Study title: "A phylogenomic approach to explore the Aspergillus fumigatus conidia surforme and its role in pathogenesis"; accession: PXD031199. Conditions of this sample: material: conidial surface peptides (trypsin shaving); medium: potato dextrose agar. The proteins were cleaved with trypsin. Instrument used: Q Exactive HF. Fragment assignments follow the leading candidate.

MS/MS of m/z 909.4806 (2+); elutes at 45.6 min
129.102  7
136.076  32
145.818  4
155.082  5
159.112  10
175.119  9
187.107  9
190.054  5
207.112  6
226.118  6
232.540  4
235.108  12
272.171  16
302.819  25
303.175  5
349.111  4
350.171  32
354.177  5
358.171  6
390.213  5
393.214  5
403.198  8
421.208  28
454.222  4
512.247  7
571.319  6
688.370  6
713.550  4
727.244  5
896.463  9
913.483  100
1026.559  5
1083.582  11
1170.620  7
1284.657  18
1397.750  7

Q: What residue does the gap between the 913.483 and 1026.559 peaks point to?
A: The residue mass of leucine or isoleucine (L/I) is 113.084, which matches the gap of 113.076.

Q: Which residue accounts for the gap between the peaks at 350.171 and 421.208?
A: The gap amounts to 71.037; the matching residue is alanine (A) at residue mass 71.037.

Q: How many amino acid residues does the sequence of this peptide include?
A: Its length is 19 residues.

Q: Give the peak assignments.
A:
ion	m/z
immonium Y	136.076
a2	159.112
y1	175.119
b2	187.107
int. YA-CO	207.112
int. PQ	226.118
int. YA	235.108
y3	303.175
b3	350.171
int. PQGA	354.177
y4	390.213
a4	393.214
b4-H2O	403.198
b4	421.208
y8	688.370
y10-NH3	896.463
y10	913.483
y11	1026.559
y12	1083.582
y13	1170.620
y14	1284.657
y15	1397.750

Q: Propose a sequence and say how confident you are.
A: SVYAINSGIPQGAAVSAGR [confident]

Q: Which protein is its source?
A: Glucoamylase (AFUA_2G00690, Q4WIT7, Aspergillus fumigatus), residues 314 to 332.

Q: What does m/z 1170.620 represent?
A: m/z 1170.620: y13, the last 13 residues (SGIPQGAAVSAGR), charge 1+.

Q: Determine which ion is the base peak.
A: m/z 913.483: y10, the last 10 residues (PQGAAVSAGR), charge 1+.